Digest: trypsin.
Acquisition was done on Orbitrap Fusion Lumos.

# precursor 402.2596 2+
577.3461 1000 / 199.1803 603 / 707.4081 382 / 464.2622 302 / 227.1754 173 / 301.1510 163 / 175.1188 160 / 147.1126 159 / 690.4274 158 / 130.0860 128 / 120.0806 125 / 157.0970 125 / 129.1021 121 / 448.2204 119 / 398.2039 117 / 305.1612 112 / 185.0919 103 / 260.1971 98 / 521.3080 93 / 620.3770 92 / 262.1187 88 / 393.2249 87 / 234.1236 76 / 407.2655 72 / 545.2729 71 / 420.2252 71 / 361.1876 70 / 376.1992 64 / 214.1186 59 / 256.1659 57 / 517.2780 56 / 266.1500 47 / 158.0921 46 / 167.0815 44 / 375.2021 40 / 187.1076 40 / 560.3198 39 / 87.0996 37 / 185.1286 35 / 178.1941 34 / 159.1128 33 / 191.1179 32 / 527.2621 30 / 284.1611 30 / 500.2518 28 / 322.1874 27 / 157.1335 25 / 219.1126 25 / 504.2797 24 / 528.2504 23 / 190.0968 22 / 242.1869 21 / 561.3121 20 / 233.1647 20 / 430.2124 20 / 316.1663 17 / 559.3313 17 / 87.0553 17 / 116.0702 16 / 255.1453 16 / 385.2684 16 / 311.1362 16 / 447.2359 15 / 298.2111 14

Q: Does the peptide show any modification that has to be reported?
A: No modification to report.

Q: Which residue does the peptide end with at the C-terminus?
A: Residue: arginine (R).

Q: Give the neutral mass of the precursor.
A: 802.505 Da, calculated as (m/z − 1.00728) × 2.

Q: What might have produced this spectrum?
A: IILAAFR (0.99)

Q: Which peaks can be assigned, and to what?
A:
175.1188,y1
322.1874,y2
393.2249,y3
464.2622,y4
577.3461,y5
690.4274,y6
227.1754,b2
158.0921,y1-NH3
305.1612,y2-NH3
376.1992,y3-NH3
447.2359,y4-NH3
560.3198,y5-NH3
199.1803,a2
157.1335,internal-LA-CO
185.1286,internal-LA
191.1179,internal-AF-CO
219.1126,internal-AF
256.1659,internal-LAA
298.2111,internal-ILA
120.0806,Imm-F

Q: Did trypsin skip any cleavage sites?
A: None present.

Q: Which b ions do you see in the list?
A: b2.